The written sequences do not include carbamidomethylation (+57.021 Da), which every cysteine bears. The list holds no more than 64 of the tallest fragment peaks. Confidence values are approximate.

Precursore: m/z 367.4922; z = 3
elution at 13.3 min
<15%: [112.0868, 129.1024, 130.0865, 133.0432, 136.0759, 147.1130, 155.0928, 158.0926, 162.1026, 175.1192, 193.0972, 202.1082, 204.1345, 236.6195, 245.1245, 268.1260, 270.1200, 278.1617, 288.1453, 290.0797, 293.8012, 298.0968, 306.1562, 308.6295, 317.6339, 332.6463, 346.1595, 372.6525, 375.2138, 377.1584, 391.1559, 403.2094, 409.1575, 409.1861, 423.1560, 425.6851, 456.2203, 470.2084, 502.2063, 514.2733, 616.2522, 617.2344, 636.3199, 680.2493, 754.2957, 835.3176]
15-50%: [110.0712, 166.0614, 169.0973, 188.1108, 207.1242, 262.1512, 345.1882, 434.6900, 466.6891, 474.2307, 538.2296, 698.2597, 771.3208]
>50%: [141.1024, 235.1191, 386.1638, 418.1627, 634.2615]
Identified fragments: immonium H at 110.0712; immonium R-NH3 at 112.0868; immonium C(cam) at 133.0432; a2+ at 141.1024; y1-NH3+ at 158.0926; b2+ at 169.0973; y1+ at 175.1192; b4++ at 202.1082; y2-NH3+ at 245.1245; y2+ at 262.1512; int APH at 306.1562; y3-CH4SO+ at 345.1882; p-CH4SO+++ at 346.1595; a4+ at 375.2138; y6-CH4SO++ at 386.1638; b4+ at 403.2094; y6-H2O++ at 409.1575; y3+ at 409.1861; y6++ at 418.1627; y7-CH4SO++ at 434.6900; y7++ at 466.6891; y8-CH4SO++ at 470.2084; y4-CH4SO+ at 474.2307; y8++ at 502.2063; y4+ at 538.2296; y5-CH4SO+ at 634.2615; y5-H2O+ at 680.2493; y5+ at 698.2597; y6-CH4SO+ at 771.3208; y6+ at 835.3176
Leading candidate: PAPHCEM[Oxidation]SR
Reliability: secure, 99%
Formula: C43H69N15O15S2; Calculated monoisotopic mass: 1099.4539 Da; Bond coverage: 8 of 8; Protein's organism: Homo sapiens; Precursor neutral mass: 1099.455 Da; Order taken from the database: none

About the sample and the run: Material from Homo sapiens was analysed. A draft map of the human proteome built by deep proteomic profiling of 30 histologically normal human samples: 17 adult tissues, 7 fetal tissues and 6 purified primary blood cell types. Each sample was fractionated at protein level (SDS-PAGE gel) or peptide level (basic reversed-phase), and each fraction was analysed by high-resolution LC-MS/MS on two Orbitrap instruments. Conditions of this sample: clinical group: histologically normal; time: adult; material: natural killer cells; extract: SDS-PAGE gel protein fractionation; method: gel fractionation, LTQ Orbitrap Elite; fraction: 14. MS2 fragmentation method: HCD.